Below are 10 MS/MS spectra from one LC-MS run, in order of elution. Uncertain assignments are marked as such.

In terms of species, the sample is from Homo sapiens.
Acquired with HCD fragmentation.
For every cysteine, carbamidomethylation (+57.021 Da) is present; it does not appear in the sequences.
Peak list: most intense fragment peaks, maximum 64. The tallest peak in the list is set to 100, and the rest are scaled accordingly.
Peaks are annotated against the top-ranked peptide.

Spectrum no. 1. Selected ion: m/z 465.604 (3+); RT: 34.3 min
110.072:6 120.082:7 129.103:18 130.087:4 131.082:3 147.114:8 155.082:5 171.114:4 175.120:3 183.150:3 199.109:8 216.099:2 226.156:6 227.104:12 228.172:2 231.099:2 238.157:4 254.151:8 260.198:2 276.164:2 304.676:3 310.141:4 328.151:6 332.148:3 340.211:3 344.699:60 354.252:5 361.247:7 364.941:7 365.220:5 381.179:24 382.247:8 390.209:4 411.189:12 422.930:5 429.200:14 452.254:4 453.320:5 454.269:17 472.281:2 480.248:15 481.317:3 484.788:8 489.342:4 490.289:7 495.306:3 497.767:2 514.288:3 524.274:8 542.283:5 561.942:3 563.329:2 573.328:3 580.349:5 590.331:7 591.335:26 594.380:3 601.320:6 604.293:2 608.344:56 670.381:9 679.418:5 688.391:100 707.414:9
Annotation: y1-H2O 129.103, y1-NH3 130.087, y1 147.114, internal-PG 155.082, internal-PT-CO 171.114, internal-PT 199.109, internal-PE 227.104, b2 228.172, internal-TE 231.099, internal-PGV 254.151, y2 260.198, b5²⁺ 276.164, b6²⁺ 304.676, internal-PTE-H2O 310.141, internal-PTE 328.151, internal-TET 332.148, y6²⁺ 344.699, y3 361.247, internal-PEPG 381.179, internal-PTET 429.200, internal-PGVPT 452.254, b4 454.269, y4-H2O 472.281, internal-PEPGV 480.248, y4 490.289, internal-PTETI 542.283, y5-H2O 573.328, a6 580.349, b6-H2O 590.331, y5 591.335, b6 608.344, y6-H2O 670.381, a7 679.418, y6 688.391, b7 707.414
Match: KVPEPGVPTETIK
P(correct): 99%
Competing matches: none found
Modified residues: none
Calculated monoisotopic mass: 1393.7817 Da
Order not fixed by the main ion series: K1-V2, P3-E4

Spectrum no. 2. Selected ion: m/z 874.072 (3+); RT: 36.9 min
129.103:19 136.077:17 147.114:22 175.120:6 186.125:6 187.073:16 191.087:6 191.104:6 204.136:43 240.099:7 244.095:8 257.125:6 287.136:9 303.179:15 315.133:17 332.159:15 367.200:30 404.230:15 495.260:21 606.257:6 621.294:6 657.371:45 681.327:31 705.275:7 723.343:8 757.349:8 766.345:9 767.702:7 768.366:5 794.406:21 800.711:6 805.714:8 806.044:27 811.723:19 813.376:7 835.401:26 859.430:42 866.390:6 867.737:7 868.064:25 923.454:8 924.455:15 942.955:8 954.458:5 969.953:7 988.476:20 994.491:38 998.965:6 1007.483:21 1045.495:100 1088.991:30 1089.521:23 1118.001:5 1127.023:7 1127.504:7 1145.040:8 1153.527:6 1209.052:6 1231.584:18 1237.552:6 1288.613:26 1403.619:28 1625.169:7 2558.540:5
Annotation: y1 175.120, y3 303.179, y4 404.230, y7 657.371, y15-H2O²⁺ 757.349, y15²⁺ 766.345, y9 859.430, y17-H2O²⁺ 866.390, parent-H2O³⁺ 868.064, y10 988.476, y11 1045.495, b10 1089.521, y23-H2O²⁺ 1209.052, y12 1231.584, y13 1288.613, y14 1403.619
Match: NAMKPNSKSMQDGWGESDGPVTGAR
P(correct): 90%
Competing matches: none found
Modified residues: none
Calculated monoisotopic mass: 2619.1806 Da
Order not fixed by the main ion series: N1-M10, S17-D18, G19-V21, G23-A24

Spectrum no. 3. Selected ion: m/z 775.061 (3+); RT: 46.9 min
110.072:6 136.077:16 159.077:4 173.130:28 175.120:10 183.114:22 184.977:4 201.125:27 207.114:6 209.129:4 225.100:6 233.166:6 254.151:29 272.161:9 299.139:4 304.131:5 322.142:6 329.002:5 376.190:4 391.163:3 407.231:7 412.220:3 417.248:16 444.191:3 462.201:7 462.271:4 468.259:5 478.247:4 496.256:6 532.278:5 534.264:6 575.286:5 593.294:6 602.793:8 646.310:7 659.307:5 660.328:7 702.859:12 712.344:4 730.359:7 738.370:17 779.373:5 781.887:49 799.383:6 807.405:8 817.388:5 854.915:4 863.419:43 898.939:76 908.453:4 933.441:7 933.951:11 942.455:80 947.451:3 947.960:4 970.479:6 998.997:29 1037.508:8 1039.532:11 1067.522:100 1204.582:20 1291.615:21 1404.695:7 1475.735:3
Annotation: imm H 110.072, imm Y 136.077, internal-SA 159.077, internal-IS-CO 173.130, y1 175.120, internal-IS-H2O 183.114, internal-IS 201.125, y3²⁺ 209.129, internal-SH 225.100, internal-ISA-H2O 254.151, internal-ISA 272.161, internal-SAY-H2O 304.131, internal-SAY 322.142, internal-FQD 391.163, y3 417.248, y4 532.278, y8²⁺ 534.264, y9²⁺ 602.793, y10²⁺ 646.310, y11²⁺ 702.859, y12²⁺ 738.370, y13²⁺ 781.887, y6 807.405, y14-NH3²⁺ 854.915, y14²⁺ 863.419, y15²⁺ 898.939, y16²⁺ 942.455, y17²⁺ 998.997, y8 1067.522, y9 1204.582, y10 1291.615, y11 1404.695, y12 1475.735
Match: (+42.01)-KRISAYSALSHPYFQDLER
P(correct): 90%
Competing matches: none found
Modified residues: acetylation on the N-terminus
Calculated monoisotopic mass: 2322.1757 Da
Order not fixed by the main ion series: K1-R2, P12-Y13, F14-Q15, L17-E18

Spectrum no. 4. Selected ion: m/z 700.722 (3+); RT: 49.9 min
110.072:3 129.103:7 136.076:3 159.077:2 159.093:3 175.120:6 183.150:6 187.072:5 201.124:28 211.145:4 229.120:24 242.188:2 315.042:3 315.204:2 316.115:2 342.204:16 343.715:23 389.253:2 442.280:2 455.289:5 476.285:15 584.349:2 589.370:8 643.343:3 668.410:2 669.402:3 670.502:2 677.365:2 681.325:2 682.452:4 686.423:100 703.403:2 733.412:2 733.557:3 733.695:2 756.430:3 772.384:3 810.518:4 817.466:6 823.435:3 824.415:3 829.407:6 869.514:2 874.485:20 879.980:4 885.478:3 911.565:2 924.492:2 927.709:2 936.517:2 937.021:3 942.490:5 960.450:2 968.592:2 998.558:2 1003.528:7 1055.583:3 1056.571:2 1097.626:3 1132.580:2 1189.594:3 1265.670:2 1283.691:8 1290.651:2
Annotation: internal-TG 159.077, y1 175.120, internal-PL-CO 183.150, internal-GE 187.072, internal-LS 201.124, internal-PL 211.145, internal-GEE 316.115, y6²⁺ 343.715, y3 389.253, y4 476.285, y5 589.370, y6-H2O 668.410, y6-NH3 669.402, b5 682.452, y6 686.423, b6 810.518, y7 817.466, y8 874.485, b7 911.565, b8 968.592, y9 1003.528, b9 1097.626, y10 1132.580, y11 1189.594, b11-H2O 1265.670, b11 1283.691, y12 1290.651
Match: (+43.01)-KRVRVQTGEEGMPLSTIR
P(correct): 99%
Competing matches: none found
Modified residues: carbamylation on the N-terminus
Calculated monoisotopic mass: 2099.1270 Da
Order not fixed by the main ion series: K1-V5, T16-I17

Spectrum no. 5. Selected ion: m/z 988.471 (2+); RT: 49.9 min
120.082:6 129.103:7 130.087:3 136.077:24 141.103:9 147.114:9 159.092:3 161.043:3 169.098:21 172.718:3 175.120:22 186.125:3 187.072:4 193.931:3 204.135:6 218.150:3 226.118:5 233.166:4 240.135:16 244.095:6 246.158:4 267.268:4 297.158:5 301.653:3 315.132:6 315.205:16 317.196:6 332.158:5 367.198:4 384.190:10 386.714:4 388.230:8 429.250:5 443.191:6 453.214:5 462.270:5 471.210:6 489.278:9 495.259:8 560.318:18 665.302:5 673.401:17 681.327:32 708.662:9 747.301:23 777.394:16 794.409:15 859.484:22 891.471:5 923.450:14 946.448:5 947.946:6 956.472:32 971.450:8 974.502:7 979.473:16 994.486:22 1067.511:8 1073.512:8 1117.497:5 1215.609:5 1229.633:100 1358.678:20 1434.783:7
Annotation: a2 141.103, imm W 159.092, b2 169.098, y1 175.120, internal-AD 187.072, b3 240.135, y2 246.158, b4 297.158, y3 317.196, b5 384.190, y4 388.230, b6-H2O 453.214, y5 489.278, y6 560.318, y7 673.401, b8 747.301, y8 859.484, parent-CH4SO²⁺ 956.472, y9 974.502, parent-H2O²⁺ 979.473, y12 1229.633, y13 1358.678
Match: PAAGSSM(+15.99)EPSADWLATAAAR
P(correct): 99%
Competing matches: none found
Modified residues: oxidation on M7
Calculated monoisotopic mass: 1974.9105 Da
Order not fixed by the main ion series: P1-A2, S6-M7, P9-A11

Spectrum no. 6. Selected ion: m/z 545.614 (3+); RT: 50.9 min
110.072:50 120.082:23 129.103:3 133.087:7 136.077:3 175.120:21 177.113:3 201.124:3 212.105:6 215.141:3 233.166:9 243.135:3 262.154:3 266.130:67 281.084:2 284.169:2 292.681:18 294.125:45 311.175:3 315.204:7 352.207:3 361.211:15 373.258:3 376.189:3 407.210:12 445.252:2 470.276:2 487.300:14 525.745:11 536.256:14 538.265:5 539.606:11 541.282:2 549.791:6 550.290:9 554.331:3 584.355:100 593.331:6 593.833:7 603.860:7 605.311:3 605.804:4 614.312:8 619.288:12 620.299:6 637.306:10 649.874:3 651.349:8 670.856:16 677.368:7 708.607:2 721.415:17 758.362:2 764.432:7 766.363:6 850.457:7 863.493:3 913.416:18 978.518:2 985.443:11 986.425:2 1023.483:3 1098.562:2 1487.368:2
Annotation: imm H 110.072, imm F 120.082, y1 175.120, internal-PN 212.105, internal-LE-CO 215.141, internal-LE 243.135, y5-NH3²⁺ 284.169, y5²⁺ 292.681, internal-PNV 311.175, y6²⁺ 361.211, y3 373.258, y4-NH3 470.276, y4 487.300, y9-NH3²⁺ 541.282, y9²⁺ 549.791, y9²⁺ 13C 550.290, y5 584.355, y10-H2O²⁺ 605.311, y10-NH3²⁺ 605.804, y10²⁺ 614.312, y11²⁺ 670.856, y6 721.415, y7 850.457
Match: RHLETFEHPNVVR selected as M+1
P(correct): 70%
Competing matches: none found

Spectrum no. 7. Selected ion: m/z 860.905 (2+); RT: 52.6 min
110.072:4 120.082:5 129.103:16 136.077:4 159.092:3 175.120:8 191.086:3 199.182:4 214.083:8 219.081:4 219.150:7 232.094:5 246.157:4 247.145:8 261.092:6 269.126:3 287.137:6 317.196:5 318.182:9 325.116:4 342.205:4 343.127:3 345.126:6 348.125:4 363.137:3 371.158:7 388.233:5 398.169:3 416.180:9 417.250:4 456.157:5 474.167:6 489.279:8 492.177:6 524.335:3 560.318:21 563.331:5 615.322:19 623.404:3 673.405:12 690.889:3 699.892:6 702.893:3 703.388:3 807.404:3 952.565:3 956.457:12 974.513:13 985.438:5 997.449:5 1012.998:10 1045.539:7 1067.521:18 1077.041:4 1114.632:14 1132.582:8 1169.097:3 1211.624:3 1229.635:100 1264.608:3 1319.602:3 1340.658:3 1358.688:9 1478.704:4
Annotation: imm W 159.092, y1 175.120, internal-SM-CO 191.086, b3-H2O 214.083, internal-SM 219.081, b3 232.094, y2 246.157, internal-ME 261.092, y3 317.196, b4-H2O 345.126, internal-SME 348.125, b4 363.137, internal-PSAD 371.158, y4 388.233, b5-H2O 474.167, y5 489.279, b5 492.177, y6 560.318, y12²⁺ 615.322, y7 673.405, y9 974.513, y10 1045.539, y11 1132.582, y12-H2O 1211.624, y12 1229.635, y13-H2O 1340.658, y13 1358.688
Match: GSSMEPSADWLATAAAR
P(correct): 99%
Competing matches: none found
Modified residues: none
Calculated monoisotopic mass: 1719.7886 Da
Order not fixed by the main ion series: G1-S3, D9-W10

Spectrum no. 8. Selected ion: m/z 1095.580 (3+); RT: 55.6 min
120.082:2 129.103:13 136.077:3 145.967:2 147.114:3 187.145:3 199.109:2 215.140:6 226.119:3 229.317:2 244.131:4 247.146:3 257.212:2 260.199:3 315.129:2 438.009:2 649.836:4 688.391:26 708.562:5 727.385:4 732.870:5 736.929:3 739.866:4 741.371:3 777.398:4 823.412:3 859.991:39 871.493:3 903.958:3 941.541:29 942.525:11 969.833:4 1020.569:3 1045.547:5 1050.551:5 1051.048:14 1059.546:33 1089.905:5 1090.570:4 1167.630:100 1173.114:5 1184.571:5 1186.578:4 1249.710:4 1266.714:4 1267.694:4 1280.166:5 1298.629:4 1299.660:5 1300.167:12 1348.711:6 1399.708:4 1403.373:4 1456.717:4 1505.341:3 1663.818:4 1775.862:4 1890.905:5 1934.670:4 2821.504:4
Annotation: imm F 120.082, y1-H2O 129.103, imm Y 136.077, y1 147.114, a2 187.145, internal-PT 199.109, b2 215.140, internal-DK 244.131, internal-VF 247.146, y2 260.199, y6 688.391, b6 727.385, b13-H2O²⁺ 741.371, b14-NH3²⁺ 823.412, y9 941.541, b18-H2O²⁺ 1050.551, b18-NH3²⁺ 1051.048, b18²⁺ 1059.546, parent-NH3³⁺ 1089.905, y11 1167.630, b10 1184.571, y12 1266.714, b15 1775.862, b16 1890.905
Match: TLVFEHVDQDLTTYLDKVPEPGVPTETIK
P(correct): 90%
Competing matches: none found
Modified residues: none
Calculated monoisotopic mass: 3283.6864 Da
Order not fixed by the main ion series: T1-L2, V3-H6, V7-D10, L11-L15, P19-E20, P21-V23, P24-T27

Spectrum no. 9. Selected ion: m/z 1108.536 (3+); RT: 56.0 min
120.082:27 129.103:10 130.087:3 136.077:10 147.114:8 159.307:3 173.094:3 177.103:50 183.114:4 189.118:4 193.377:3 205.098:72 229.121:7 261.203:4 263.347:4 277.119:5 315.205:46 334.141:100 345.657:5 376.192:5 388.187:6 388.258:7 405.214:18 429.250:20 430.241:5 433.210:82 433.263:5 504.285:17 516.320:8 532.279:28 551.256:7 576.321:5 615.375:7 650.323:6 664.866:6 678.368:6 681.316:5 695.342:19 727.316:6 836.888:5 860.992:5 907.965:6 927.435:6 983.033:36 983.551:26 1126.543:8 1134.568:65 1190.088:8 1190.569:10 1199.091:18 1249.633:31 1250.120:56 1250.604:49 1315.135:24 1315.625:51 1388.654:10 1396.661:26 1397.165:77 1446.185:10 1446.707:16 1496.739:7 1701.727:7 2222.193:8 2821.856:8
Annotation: imm F 120.082, imm Y 136.077, a2 177.103, b2 205.098, internal-EV 229.121, internal-FE 277.119, b3 334.141, internal-DGKS 388.187, a4 405.214, b4 433.210, a5 504.285, b5 532.279, b6 695.342, b8 927.435, y19²⁺ 1134.568, y20-H2O²⁺ 1190.088, y20-NH3²⁺ 1190.569, y20²⁺ 1199.091, y22²⁺ 1315.135, y23²⁺ 1396.661, y23²⁺ 13C 1397.165
Match: GFEVVYMTEPIDEYCVQQLKEFDGKSLV
P(correct): 90%
Competing matches: none found
Modified residues: only the fixed ones
Calculated monoisotopic mass: 3322.5778 Da
Order not fixed by the main ion series: G1-F2, M7-T8, P10-V28

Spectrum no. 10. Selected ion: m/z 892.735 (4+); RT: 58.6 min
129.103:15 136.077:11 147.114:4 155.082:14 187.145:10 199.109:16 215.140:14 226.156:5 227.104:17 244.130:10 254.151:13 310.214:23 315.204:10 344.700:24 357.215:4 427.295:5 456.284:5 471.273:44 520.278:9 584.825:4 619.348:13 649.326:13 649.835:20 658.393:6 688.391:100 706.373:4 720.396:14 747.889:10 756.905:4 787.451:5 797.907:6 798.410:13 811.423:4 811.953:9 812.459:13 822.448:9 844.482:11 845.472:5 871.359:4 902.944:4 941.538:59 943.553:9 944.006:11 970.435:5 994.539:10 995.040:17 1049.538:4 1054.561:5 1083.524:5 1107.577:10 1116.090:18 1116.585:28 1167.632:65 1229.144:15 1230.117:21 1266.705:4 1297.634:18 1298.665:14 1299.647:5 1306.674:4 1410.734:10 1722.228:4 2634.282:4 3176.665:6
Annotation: y1-H2O 129.103, imm Y 136.077, y1 147.114, internal-PG 155.082, internal-LT-CO 187.145, internal-PT 199.109, internal-LT 215.140, internal-PE 227.104, internal-DK 244.130, internal-PGV 254.151, y6²⁺ 344.700, internal-LDK 357.215, internal-LTLV 427.295, internal-LDKV 456.284, y9²⁺ 471.273, internal-YLDK 520.278, y6 688.391, y7 787.451, y15²⁺ 811.953, y15²⁺ 13C 812.459, y8 844.482, y9 941.538, y17²⁺ 944.006, y18²⁺ 994.539, y18²⁺ 13C 995.040, y11 1167.632, y12 1266.705
Match: (+42.01)-KLTLVFEHVDQDLTTYLDKVPEPGVPTETIK
P(correct): 85%
Competing matches: none found
Modified residues: acetylation on the N-terminus
Calculated monoisotopic mass: 3566.8760 Da
Order not fixed by the main ion series: K1-L13, T15-Y16, L17-K19, P21-E22, P26-I30